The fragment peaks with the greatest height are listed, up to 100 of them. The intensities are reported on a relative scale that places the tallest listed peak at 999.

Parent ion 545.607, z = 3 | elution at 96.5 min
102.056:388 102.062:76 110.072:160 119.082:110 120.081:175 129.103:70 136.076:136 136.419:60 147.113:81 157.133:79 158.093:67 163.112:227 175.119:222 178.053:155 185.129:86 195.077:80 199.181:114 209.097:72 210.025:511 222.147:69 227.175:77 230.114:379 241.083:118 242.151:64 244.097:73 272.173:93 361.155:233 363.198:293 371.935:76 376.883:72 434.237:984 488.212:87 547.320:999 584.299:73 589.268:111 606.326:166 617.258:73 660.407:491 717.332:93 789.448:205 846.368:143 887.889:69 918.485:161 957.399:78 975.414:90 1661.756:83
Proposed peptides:
- TQMLDQEELLASTR (high, 99%)
Molecular formula: C67H115N19O26S | Theoretical neutral mass: 1633.7981 Da | Bond coverage: 10 of 13 | Source protein: Kinesin-1 heavy chain (KIF5B, P33176) | Position in protein: 451-464 | Taxon: Homo sapiens | Precursor neutral mass: 1633.799 Da | Residues the ladder does not order: T1-Q2, L4-D5, S12-T13
Fragment ions: 102.056 = imm E, 157.133 = LA-CO internal, 158.093 = y1-NH3, 175.119 = y1, 185.129 = LA internal, 199.181 = LL-CO internal, 227.175 = LL internal, 230.114 = b2, 361.155 = b3, 363.198 = y3, 434.237 = y4, 547.320 = y5, 589.268 = b5, 660.407 = y6, 717.332 = b6, 789.448 = y7, 846.368 = b7, 918.485 = y8, 957.399 = b8-H2O, 975.414 = b8

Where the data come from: The specimen is from Homo sapiens. The sample: strain: Huh7.5; material: hepatoma cells; treatment: transfected with eYFP-ATZ; extract: GFP-Trap pull-down of eYFP-ATZ. enzyme=trypsin. The data were collected using HCD fragmentation.